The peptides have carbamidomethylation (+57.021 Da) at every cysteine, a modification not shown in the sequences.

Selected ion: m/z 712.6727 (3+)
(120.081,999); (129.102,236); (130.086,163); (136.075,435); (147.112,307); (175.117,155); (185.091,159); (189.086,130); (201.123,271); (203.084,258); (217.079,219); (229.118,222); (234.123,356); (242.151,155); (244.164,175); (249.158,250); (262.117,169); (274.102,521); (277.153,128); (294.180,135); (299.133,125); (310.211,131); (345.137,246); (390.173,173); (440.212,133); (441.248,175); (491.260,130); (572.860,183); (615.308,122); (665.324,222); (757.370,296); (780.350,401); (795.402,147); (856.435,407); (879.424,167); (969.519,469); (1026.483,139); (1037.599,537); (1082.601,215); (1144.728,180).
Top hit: IYFGSNIPSMFVDSSCALK (0.90)
Precursor mass error: -4.9 ppm | Intensity explained: 38% | Protein match: Erlin-1 (Erlin1, Q91X78) | Position in protein: 297-315 | Observed mass: 2134.996 Da | Residues the ladder does not order: I1-Y2, F3-I7, P8-M10, C16-L18
Fragment assignments: imm F (120.081) | y1-H2O (129.102) | y1-NH3 (130.086) | imm Y (136.075) | y1 (147.112) | a2 (249.158) | b2 (277.153) | y8++ (440.212) | y4 (491.260) | y6 (665.324) | y7 (780.350) | b7 (795.402) | y8 (879.424) | y9 (1026.483)

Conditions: The sample derives from Mus musculus. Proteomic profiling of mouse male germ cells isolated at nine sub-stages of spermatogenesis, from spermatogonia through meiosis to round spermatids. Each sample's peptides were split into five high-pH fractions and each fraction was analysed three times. Sample conditions: material: male germ cells; fraction: fraction 5. Cleavage enzyme: trypsin. The fragmentation method was HCD, and the measurements were made on Q Exactive HF.